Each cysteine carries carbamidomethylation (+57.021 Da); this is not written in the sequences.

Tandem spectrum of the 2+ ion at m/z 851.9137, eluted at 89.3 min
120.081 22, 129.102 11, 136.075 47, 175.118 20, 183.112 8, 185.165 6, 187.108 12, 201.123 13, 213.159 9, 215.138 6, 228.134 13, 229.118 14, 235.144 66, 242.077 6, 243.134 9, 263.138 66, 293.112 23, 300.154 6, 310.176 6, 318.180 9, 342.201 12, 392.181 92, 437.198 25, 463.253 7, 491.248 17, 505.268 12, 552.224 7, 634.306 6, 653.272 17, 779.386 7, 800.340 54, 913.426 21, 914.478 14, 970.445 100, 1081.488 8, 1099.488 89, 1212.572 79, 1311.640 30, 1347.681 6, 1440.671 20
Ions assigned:
120.081 imm(F)
136.075 imm(Y)
175.118 y1
185.165 internal-VL-CO
201.123 internal-EV-CO
213.159 internal-VL
215.138 internal-LE-CO
229.118 internal-EV
235.144 a2
243.134 internal-LE
263.138 b2
293.112 internal-YE
300.154 internal-LEG
318.180 internal-GIF
342.201 internal-EVL
392.181 b3
437.198 y3
463.253 a4
491.248 b4
505.268 internal-YEVL
552.224 y4
653.272 y5
800.340 y6
913.426 y7
970.445 y8
1099.488 y9
1212.572 y10
1311.640 y11
1440.671 y12
Candidate sequences:
* VYEVLEGIFTDMMR [confident]
PTMs: none
Monoisotopic mass: 1701.8106 Da
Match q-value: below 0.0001
Order taken from the database: V1-Y2

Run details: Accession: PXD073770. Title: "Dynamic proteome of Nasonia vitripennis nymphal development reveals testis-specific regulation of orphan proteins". Source organism: Nasonia vitripennis. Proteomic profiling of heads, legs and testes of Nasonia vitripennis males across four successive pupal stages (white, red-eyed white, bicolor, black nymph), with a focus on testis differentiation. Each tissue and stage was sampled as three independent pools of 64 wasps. Protease: trypsin. Tandem mass spectra were obtained on Q Exactive HF.